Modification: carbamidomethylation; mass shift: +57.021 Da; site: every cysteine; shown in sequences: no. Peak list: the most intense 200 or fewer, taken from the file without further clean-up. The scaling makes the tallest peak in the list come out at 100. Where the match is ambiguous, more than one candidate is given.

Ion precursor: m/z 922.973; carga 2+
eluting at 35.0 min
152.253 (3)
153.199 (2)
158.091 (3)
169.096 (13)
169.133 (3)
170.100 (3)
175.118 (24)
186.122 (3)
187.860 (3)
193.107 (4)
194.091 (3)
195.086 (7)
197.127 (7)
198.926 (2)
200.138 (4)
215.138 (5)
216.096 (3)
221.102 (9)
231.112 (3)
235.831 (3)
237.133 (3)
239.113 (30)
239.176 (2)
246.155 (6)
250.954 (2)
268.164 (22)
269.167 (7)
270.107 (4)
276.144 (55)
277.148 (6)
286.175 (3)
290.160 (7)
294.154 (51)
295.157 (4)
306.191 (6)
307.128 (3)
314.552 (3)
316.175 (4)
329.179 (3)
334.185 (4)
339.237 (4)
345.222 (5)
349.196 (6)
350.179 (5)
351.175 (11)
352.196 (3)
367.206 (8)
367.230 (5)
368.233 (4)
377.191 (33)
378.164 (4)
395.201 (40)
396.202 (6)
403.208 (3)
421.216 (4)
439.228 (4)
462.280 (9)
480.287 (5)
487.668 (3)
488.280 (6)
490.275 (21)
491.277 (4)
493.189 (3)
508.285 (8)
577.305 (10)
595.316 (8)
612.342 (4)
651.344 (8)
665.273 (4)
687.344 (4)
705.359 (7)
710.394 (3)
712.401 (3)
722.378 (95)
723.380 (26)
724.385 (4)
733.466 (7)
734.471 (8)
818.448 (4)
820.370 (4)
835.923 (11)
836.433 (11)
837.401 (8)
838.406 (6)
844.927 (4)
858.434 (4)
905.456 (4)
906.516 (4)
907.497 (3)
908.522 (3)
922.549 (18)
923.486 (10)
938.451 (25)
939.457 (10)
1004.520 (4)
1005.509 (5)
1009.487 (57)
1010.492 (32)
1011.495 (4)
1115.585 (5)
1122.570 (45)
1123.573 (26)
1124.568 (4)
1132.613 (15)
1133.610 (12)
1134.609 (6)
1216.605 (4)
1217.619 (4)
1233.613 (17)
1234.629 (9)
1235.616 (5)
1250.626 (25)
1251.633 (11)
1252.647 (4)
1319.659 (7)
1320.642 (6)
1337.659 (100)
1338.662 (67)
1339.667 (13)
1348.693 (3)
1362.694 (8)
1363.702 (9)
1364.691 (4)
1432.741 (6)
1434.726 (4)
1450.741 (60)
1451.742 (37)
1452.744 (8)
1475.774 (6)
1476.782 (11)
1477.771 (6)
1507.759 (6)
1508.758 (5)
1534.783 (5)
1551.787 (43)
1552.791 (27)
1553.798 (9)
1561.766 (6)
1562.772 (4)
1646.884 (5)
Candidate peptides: {"GVHTLSQLATDAYE(me)VAR": "90%"}
Modifications: methylation on E14; Matched intensity: 77%; Protein match: Cysteine desulfurase (Fjoh_1178, A5FKQ2); Measured neutral mass: 1843.931 Da
Annotation: y1-NH3 = 158.091, y1 = 175.118, internal-TL-H2O = 197.127, internal-TL = 215.138, internal-SQ = 216.096, internal-HT-H2O = 221.102, internal-VH = 237.133, internal-HT = 239.113, y2 = 246.155, internal-LAT-H2O = 268.164, internal-LAT-H2O iso1 = 269.167, b3-H2O = 276.144, b3-H2O iso1 = 277.148, internal-LAT = 286.175, b3 = 294.154, b3 iso1 = 295.157, internal-YE(me) = 307.128, internal-LSQ = 329.179, internal-HTL-H2O = 334.185, y3 = 345.222, internal-HTL = 352.196, a4 = 367.206, b4-H2O = 377.191, internal-AYE(me) = 378.164, b4 = 395.201, b4 iso1 = 396.202, internal-HTLS = 439.228, a5 = 480.287, y4 = 488.280, b5-H2O = 490.275, b5-H2O iso1 = 491.277, internal-DAYE(me) = 493.189, b5 = 508.285, b6-H2O = 577.305, b6 = 595.316, y5 = 651.344, b7-H2O = 705.359, y6 = 722.378, y6 iso1 = 723.380, y6 iso2 = 724.385, b8-H2O = 818.448, y7-NH3 = 820.370, b16²⁺ = 835.923, y7 = 837.401, y7 iso1 = 838.406, y15²⁺ = 844.927, b9 = 907.497, y8 = 938.451, y8 iso1 = 939.457, y9 = 1009.487, y9 iso1 = 1010.492, y9 iso2 = 1011.495, y10 = 1122.570, y10 iso1 = 1123.573, y10 iso2 = 1124.568, y11-NH3 = 1233.613, y11 = 1250.626, y11 iso1 = 1251.633, y11 iso2 = 1252.647, y12-H2O = 1319.659, y12-NH3 = 1320.642, y12 = 1337.659, y12 iso1 = 1338.662, y12 iso2 = 1339.667, y13-H2O = 1432.741, y13 = 1450.741, y13 iso1 = 1451.742, y13 iso2 = 1452.744, y14 = 1551.787, y14 iso1 = 1552.791, y14 iso2 = 1553.798

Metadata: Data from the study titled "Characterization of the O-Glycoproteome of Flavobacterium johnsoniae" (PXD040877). Sample source (organism): Flavobacterium johnsoniae UW101. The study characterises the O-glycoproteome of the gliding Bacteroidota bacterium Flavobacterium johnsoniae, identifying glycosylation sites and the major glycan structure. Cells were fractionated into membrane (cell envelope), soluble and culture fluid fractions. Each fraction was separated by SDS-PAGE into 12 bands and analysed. Experimental condition: strain: UW101; material: soluble fraction; extract: SDS-PAGE gel bands, trypsin digest. Enzyme used for proteolysis: trypsin. Run on Orbitrap Fusion Lumos.